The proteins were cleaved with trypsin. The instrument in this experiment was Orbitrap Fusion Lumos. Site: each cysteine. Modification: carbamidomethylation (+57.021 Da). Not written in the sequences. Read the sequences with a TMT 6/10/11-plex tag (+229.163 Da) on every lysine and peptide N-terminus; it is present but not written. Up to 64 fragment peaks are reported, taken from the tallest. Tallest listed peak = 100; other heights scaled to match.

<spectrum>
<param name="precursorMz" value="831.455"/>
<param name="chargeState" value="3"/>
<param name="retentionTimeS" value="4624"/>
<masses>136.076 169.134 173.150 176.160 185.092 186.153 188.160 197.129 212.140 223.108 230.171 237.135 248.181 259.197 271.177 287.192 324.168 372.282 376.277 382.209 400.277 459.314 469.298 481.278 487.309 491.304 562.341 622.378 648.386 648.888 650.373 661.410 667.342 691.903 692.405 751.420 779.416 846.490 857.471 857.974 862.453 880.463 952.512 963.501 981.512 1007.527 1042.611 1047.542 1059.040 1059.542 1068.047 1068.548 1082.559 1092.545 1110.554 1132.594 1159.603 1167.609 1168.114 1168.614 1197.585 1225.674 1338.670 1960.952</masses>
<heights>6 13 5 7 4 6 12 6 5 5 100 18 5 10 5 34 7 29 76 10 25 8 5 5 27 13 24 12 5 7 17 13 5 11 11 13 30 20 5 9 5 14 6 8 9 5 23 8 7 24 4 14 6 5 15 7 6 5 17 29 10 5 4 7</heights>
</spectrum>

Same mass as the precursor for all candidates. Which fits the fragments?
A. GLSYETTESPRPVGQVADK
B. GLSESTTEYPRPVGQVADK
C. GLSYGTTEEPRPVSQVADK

Option A: GLSYETTESPRPVGQVADK. Looking at matched b and y ions, we get 19 for A, 12 for B and 9 for C.

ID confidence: 99%
Peaks accounted for:
136.076 imm(Y)
169.134 internal-PV-CO
185.092 internal-SP
197.129 internal-PV
230.171 whole tag
259.197 a1
287.192 b1
372.282 a2
376.277 y1
382.209 internal-PVGQ
400.277 b2
459.314 a3
469.298 b3-H2O
481.278 internal-PVGQV
487.309 b3
491.304 y2
562.341 y3
622.378 a4
648.386 y10^2
648.888 y10^2+i
650.373 b4
661.410 y4
691.903 y11^2
692.405 y11^2+i
751.420 a5
779.416 b5
846.490 y6
857.471 y14^2
857.974 y14^2+i
862.453 b6-H2O
880.463 b6
963.501 b7-H2O
981.512 b7
1042.611 y8
1059.040 b18^2
1082.559 a8
1092.545 b8-H2O
1110.554 b8
1197.585 b9